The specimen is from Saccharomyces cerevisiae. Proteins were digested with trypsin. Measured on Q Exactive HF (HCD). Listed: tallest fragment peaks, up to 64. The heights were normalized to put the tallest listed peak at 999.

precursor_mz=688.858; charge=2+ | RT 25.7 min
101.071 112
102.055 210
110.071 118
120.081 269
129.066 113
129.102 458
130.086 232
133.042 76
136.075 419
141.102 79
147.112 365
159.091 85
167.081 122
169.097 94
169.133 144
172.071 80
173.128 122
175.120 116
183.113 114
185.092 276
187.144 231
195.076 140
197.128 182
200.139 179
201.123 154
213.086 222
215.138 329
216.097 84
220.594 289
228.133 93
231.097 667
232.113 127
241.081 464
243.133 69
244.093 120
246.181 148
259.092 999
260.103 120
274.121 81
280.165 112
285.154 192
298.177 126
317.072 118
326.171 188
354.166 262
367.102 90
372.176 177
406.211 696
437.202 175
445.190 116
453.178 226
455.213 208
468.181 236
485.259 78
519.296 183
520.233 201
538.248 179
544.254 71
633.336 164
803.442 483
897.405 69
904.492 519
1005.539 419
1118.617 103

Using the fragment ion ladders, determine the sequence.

Precursor m/z 688.858 at 2+ works out to 1375.701 Da neutral mass.

We read the y series from the C-terminus, starting from water plus a proton (19.018):
y1 147.112: +128.094 = K
y2 246.181: +99.069 = V
y3 406.211: +160.030 = C(+57.02)
y4 519.296: +113.085 = L/I
y5 633.336: +114.040 = N
y7 803.442: +170.106 = a gap that could be A + V, or G + L/I
y8 904.492: +101.050 = T
y9 1005.539: +101.047 = T
y10 1118.617: +113.078 = L/I
Beyond the last y ion, up to the whole peptide (MH+): 258.09 = maybe E + E

b series, reading in from the N-terminus, initial value a proton (1.007):
b2 259.092: +258.085 = maybe E + E
b3 372.176: +113.084 = L/I

From these steps alone: <gap 258.085>LTT<gap 170.106>NLC(+57.02)VK. Any L could be I.

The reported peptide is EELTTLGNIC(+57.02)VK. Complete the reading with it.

258.085 Da is EE, whose residues add up to 258.085.
170.106 Da is LG, whose residues add up to 170.106.
The peptide's calculated mass is 1375.702 Da.

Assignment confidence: 99%
Explained peaks:
147.112: y1
246.181: y2
406.211: y3
519.296: y4
633.336: y5
803.442: y7
904.492: y8
1005.539: y9
1118.617: y10
259.092: b2
372.176: b3
129.102: y1-18
130.086: y1-17
241.081: b2-18
354.166: b3-18
455.213: b4-18
102.055: a1
231.097: a2
172.071: internal GN
187.144: internal LT-28
197.128: internal LT-18
200.139: internal NI-28
215.138: internal LT
228.133: internal NI
243.133: internal EL
274.121: internal IC(+57.02)
285.154: internal LGN
133.042: imm(C(cam))